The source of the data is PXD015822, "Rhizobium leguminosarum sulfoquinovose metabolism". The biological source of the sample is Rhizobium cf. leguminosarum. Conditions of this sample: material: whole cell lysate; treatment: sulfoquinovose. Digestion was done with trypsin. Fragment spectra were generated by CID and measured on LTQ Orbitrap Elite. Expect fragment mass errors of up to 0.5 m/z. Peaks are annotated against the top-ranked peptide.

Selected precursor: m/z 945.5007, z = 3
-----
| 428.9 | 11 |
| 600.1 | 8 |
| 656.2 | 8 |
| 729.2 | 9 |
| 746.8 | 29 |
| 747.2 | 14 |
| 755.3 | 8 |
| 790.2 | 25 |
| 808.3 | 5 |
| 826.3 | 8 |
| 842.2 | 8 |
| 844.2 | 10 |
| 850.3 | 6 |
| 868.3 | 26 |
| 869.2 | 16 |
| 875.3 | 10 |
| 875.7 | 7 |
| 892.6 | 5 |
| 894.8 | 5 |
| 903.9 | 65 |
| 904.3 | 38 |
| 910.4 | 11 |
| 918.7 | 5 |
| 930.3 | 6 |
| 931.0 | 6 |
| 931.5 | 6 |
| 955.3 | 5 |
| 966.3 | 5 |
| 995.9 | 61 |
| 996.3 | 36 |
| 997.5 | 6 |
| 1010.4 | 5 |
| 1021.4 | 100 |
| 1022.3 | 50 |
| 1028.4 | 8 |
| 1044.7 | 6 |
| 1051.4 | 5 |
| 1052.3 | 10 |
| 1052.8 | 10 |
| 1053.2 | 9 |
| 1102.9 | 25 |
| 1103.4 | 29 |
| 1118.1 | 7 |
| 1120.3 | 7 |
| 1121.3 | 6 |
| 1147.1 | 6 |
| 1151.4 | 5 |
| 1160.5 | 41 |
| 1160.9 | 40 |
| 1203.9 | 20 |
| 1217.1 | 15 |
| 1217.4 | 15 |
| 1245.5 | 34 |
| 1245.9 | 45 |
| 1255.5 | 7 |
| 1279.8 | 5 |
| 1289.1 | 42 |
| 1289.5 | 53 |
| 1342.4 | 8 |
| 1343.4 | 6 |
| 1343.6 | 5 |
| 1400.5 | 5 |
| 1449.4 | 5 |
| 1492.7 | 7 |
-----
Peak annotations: y7 at 600.1 | y8 +E at 729.2 | y9 +L at 842.2 | y15 at 1492.7 | y15++ at 746.8 | y16++ +S at 790.2 | y18++ +GL at 875.3 | y19++ +G at 903.9 | y21++ +LA at 995.9 | y22++ +I at 1052.8 | y23++ +T at 1103.4 | y24++ +D at 1160.5 | y25++ +L at 1217.4 | y26++ +G at 1245.9 | y27++ +S at 1289.5 | b9 at 844.2 | b11 +LA at 1028.4 | b14 +GGL at 1255.5 | b23++ at 1118.1 | b25++ +GN at 1203.9
Peptide: TGVSGLDTILAGGLSPGHVFLLEGNPGAGK
Estimated confidence: 99%
Lower-ranked matches: none
Modifications: none
Elemental formula: C126H204N34O40
Theoretical neutral mass: 2833.4974 Da
Precursor error: -6.0 ppm
Intensity explained: 42%
Cleavages seen: 15 of 29
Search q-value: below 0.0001